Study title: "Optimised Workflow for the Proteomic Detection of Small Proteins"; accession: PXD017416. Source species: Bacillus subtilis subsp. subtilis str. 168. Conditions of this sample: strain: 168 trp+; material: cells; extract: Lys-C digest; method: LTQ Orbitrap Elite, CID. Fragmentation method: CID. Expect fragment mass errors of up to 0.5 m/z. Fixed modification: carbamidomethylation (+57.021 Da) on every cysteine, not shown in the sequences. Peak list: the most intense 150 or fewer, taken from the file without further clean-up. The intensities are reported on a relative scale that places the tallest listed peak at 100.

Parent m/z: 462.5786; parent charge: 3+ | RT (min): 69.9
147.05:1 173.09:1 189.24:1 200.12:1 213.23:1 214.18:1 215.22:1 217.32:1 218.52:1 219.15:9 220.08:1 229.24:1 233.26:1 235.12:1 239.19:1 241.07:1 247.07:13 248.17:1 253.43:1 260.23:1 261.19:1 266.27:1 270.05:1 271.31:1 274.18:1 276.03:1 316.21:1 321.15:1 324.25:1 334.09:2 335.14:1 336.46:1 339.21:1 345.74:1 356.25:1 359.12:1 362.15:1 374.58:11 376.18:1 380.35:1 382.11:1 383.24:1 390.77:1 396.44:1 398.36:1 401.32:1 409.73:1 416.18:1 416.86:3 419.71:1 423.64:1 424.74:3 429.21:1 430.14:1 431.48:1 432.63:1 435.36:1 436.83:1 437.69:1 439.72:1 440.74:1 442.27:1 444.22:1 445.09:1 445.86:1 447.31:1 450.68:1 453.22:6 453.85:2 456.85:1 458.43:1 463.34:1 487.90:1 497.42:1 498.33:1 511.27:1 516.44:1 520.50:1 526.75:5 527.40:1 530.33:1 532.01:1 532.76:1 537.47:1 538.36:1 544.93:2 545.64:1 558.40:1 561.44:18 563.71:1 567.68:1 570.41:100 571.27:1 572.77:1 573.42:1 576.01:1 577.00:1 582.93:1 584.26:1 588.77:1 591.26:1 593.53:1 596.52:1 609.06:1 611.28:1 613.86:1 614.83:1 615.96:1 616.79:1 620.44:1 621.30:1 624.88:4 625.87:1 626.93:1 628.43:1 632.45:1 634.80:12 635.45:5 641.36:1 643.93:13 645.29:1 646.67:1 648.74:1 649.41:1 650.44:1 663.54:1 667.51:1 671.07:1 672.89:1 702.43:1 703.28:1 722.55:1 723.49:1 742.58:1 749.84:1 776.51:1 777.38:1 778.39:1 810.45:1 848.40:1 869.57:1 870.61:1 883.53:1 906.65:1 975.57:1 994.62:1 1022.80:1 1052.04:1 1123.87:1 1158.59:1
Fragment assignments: 219.15 = a2, 247.07 = b2, 374.58 = y10-H2O+++, 424.74 = y7++, 526.75 = y9++, 561.44 = y10-H2O++, 570.41 = y10++, 634.80 = y11-H2O++, 643.93 = y11++
Top hit: VFSFGPTFRAEK, high, 99%
PTMs: none; Molecular formula: C66H96N16O17; Calculated monoisotopic mass: 1384.7139 Da; Precursor error: +0.0 ppm; Intensity explained: 76%; Bonds covered: 4 of 11; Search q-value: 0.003; Protein: Asparagine--tRNA ligase (asnS, P39772); Residues: 198-209; Species: Bacillus subtilis